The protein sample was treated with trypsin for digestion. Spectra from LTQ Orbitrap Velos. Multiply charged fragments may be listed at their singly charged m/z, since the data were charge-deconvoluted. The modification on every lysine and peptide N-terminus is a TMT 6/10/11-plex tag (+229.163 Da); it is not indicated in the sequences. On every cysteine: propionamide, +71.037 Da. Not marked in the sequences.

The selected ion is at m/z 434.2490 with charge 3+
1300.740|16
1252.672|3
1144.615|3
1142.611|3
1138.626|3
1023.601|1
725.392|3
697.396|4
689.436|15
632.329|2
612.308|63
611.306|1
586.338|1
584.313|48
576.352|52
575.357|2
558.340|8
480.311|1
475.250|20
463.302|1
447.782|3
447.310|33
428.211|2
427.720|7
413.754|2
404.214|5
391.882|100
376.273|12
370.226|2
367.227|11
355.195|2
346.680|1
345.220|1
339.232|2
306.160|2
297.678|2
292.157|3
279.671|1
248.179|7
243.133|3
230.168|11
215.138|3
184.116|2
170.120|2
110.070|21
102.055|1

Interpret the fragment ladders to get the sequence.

The precursor m/z of 434.2490 at charge 3+ translates to a neutral mass of 1299.725 Da.

For the y series, read from the C-terminus and start from water plus a proton (19.018):
y1 376.273: +357.255 = K(+229.16)
y2 447.310: +71.037 = A
y3 576.352: +129.042 = E
y4 689.436: +113.084 = L/I
The whole peptide (MH+) lies 611.30 above the last y ion, matching a gap (residues unknown)

b ladder from the N-terminus, baseline proton = 1.007:
b1 404.214: +403.207 = C(+71.04) with the terminal +229.16
b2 475.250: +71.036 = A
b3 612.308: +137.058 = H
b4 725.392: +113.084 = L/I
Mass difference, last b ion to MH+ minus H2O: 557.33 = a gap (residues unknown)

Calculated mass 1299.737 Da; matched peptide CAHIEAK. The masses do not tell L from I, so that choice is not read from the ladders.

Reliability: high
Assignments:
- 102.055: Imm-E
- 110.070: Imm-H
- 215.138: IE-CO internal
- 230.168: tag ion
- 243.133: IE internal
- 279.671: y3-H2O++
- 345.220: y4++
- 376.273: y1
- 404.214: b1
- 413.754: y5++
- 427.720: b5++
- 447.310: y2
- 475.250: b2
- 558.340: y3-H2O
- 576.352: y3
- 584.313: a3
- 612.308: b3
- 689.436: y4
- 697.396: a4
- 725.392: b4
- 1300.740: parent